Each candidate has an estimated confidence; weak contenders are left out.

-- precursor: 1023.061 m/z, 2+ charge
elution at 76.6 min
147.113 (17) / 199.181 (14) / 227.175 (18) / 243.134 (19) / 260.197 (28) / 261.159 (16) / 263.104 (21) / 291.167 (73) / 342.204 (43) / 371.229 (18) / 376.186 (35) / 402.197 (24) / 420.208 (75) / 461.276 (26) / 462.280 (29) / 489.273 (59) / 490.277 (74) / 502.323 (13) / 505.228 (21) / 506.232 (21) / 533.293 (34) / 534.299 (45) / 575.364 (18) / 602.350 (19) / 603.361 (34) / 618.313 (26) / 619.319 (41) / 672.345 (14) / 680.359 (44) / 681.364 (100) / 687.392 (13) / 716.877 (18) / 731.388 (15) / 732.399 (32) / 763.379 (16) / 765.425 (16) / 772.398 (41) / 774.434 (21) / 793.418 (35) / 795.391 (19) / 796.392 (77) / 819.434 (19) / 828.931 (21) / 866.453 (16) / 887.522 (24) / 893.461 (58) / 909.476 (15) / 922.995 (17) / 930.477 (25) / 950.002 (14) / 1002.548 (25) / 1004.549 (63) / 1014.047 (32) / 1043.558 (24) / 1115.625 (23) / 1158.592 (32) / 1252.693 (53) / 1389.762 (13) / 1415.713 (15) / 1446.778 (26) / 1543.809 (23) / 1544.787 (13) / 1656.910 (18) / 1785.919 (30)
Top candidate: LSLGEVGHHIDLSGQLELK
Probability correct: 99%
Other possibilities: -
Mods: none; Intensity explained: 36%; Taxon: Homo sapiens
Annotated peaks:
147.113 (17) y1 / 199.181 (14) n/a / 227.175 (18) n/a / 243.134 (19) n/a / 260.197 (28) y2 / 261.159 (16) n/a / 263.104 (21) n/a / 291.167 (73) n/a / 342.204 (43) IDL internal / 371.229 (18) b4 / 376.186 (35) n/a / 402.197 (24) n/a / 420.208 (75) n/a / 461.276 (26) n/a / 462.280 (29) n/a / 489.273 (59) n/a / 490.277 (74) n/a / 502.323 (13) y4 / 505.228 (21) n/a / 506.232 (21) n/a / 533.293 (34) n/a / 534.299 (45) n/a / 575.364 (18) n/a / 602.350 (19) n/a / 603.361 (34) n/a / 618.313 (26) n/a / 619.319 (41) n/a / 672.345 (14) n/a / 680.359 (44) n/a / 681.364 (100) n/a / 687.392 (13) n/a / 716.877 (18) n/a / 731.388 (15) n/a / 732.399 (32) n/a / 763.379 (16) n/a / 765.425 (16) a8 / 772.398 (41) b15^2+ / 774.434 (21) y7 / 793.418 (35) b8 / 795.391 (19) n/a / 796.392 (77) n/a / 819.434 (19) n/a / 828.931 (21) b16^2+ / 866.453 (16) y16^2+ / 887.522 (24) y8 / 893.461 (58) b17^2+ / 909.476 (15) n/a / 922.995 (17) y17^2+ / 930.477 (25) b9 / 950.002 (14) b18^2+ / 1002.548 (25) y9 / 1004.549 (63) n/a / 1014.047 (32) parent-H2O^2+ / 1043.558 (24) b10 / 1115.625 (23) y10 / 1158.592 (32) b11 / 1252.693 (53) y11 / 1389.762 (13) y12 / 1415.713 (15) b14 / 1446.778 (26) y13 / 1543.809 (23) b15 / 1544.787 (13) n/a / 1656.910 (18) n/a / 1785.919 (30) b17

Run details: The sample was sourced from Homo sapiens. The study examines how H3.3K27M oncohistones drive CREB5/ID1 expression to sustain stem-like states in diffuse intrinsic pontine glioma (DIPG) cells, and how CREB5 works with the chromatin remodeler BRG1. This dataset is an anti-Flag immunoprecipitation mass spectrometry experiment in DIPG cells, comparing a Flag-tagged bait with an empty vector control. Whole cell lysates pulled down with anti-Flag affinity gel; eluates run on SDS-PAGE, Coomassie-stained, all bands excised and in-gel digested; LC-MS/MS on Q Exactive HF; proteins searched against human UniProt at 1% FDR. Conditions of this sample: material: cells; extract: anti-Flag immunoprecipitation. Protease used: trypsin. Mass spectrometer Q Exactive HF, fragmentation HCD.